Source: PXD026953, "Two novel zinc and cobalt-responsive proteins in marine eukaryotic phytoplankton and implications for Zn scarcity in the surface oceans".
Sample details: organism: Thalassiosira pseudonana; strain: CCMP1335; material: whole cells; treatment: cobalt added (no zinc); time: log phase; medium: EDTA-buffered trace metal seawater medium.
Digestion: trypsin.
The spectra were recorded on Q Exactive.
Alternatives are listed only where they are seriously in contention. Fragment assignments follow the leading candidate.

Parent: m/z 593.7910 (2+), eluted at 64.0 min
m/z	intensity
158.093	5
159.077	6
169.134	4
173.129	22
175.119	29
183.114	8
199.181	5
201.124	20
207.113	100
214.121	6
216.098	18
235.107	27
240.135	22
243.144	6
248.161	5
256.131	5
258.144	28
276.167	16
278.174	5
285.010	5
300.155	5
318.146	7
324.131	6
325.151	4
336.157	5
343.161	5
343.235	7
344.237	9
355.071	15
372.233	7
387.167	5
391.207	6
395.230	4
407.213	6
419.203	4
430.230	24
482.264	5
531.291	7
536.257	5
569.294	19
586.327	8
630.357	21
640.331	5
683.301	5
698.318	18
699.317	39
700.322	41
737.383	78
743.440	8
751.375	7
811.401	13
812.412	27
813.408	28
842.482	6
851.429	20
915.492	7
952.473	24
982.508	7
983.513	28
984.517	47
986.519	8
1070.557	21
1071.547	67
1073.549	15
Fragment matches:
  248.16 y2
  395.23 y3
  482.26 y4
  569.29 y5
  640.33 y6
  737.38 y7
  851.43 y8
  952.47 y9
  235.11 b2
  336.16 b3
  318.15 b3-H2O
  207.11 a2
  256.13 internal-PAS
  343.16 internal-PASS
Matches:
1) SFTNPASSFTK	0.99
Explained intensity: 30%
Bonds covered: 8 of 10
Protein: Bicarbonate transporter-like transmembrane domain-containing protein (THAPSDRAFT_270240, B8BQU6)
Location: 245-255
Neutral mass: 1185.567 Da
Order taken from the database: S1-F2, T10-K11